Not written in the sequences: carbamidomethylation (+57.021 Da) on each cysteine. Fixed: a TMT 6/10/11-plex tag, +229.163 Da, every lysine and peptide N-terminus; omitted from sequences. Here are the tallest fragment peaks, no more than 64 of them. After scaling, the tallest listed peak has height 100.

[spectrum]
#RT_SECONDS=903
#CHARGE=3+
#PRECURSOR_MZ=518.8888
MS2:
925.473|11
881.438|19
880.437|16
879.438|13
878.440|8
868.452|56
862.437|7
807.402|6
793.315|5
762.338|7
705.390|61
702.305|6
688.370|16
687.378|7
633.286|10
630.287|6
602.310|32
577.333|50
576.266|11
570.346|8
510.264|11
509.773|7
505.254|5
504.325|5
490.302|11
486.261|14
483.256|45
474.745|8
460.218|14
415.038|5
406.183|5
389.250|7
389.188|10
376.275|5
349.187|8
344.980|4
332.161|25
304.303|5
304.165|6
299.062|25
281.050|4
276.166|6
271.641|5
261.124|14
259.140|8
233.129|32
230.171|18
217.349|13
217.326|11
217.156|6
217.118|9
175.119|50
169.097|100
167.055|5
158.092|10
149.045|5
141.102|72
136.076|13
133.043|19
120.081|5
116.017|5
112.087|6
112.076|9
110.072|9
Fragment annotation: [(175.119, "y1 +R"), (406.183, "y3 +CA"), (505.254, "y4 +V"), (602.310, "y5 +P"), (762.338, "y6 +C"), (576.266, "b3 +DAC"), (633.286, "b4 +G"), (793.315, "b5 +C"), (158.092, "y1-NH3"), (112.087, "immonium R-NH3"), (133.043, "immonium C(cam)"), (230.171, "intact tag")]
What it could be:
  DACGCCPVCAR (90%)
Modifications: only the fixed ones
Precursor error: +2.3 ppm
Explained intensity: 17%
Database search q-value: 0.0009
Source protein: Insulin-like growth factor binding protein 7 (Igfbp7, F1M9B2)
Residues: 146-156
Protein's organism: Rattus norvegicus
Precursor neutral mass: 1553.645 Da
Residues whose order the peaks leave open: D1-C3, C9-A10

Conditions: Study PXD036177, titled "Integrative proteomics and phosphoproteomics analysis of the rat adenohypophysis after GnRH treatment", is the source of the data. Derived from Rattus norvegicus. Experimental condition: material: adenohypophysis; multiplexed conditions: negative control and GnRH (gonadorelin) treated. Proteins were subjected to digestion with trypsin. Acquisition: HCD on Q Exactive HF.